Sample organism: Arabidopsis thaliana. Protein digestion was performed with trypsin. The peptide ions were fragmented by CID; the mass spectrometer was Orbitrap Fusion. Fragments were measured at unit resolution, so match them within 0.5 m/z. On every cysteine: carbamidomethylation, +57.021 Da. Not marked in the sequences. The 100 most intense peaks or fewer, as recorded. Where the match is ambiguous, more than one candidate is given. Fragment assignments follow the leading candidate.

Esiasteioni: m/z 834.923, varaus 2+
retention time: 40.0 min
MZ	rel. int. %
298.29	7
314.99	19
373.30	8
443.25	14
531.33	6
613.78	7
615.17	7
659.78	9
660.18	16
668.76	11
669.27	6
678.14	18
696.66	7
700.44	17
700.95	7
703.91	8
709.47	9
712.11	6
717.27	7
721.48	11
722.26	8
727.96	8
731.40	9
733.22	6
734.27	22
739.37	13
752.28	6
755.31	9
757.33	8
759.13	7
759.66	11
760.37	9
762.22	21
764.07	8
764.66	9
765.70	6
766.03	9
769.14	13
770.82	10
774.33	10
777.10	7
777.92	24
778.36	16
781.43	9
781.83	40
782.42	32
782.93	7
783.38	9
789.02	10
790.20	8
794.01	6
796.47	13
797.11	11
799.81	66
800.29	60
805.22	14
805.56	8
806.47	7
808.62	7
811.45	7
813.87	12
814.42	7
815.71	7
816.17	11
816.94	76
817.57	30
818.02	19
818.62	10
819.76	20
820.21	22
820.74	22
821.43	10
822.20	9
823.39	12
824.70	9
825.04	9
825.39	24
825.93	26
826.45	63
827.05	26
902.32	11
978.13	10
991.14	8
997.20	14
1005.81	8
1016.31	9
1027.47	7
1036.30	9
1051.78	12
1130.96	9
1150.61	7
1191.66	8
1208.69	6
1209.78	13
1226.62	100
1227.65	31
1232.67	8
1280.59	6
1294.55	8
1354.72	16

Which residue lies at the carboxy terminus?
Lysine (K)

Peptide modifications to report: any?
No modifications to list.

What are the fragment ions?
373.30 [y3+ +PEK], 531.33 [y5+ +TG], 902.32 [y8+ +SFH], 1016.31 [y9+ +N], 1226.62 [y11+ +PL], 613.78 [y11++], 1354.72 [y12+ +Q], 678.14 [y12++], 777.92 [y14++ +SL], 314.99 [b3+ +NSL], 443.25 [b4+ +Q], 1208.69 [y11-H2O+], 298.29 [b3-NH3+], 825.93 [parent-H2O++], 1227.65 [y11+ isotope]

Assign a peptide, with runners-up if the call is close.
1. NSLQPLNSFHTGPEK, almost certain, 99%

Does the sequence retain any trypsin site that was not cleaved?
No.

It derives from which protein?
Uncharacterized protein F13G24.140 (F13G24.140, Q9SD90), residues 886 to 900; number of other genes with the same peptide: 10.

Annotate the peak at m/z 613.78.
mz=613.78; ion=y11++; description=the last 11 residues (PLNSFHTGPEK), charge 2+

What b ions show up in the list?
b3 and b4.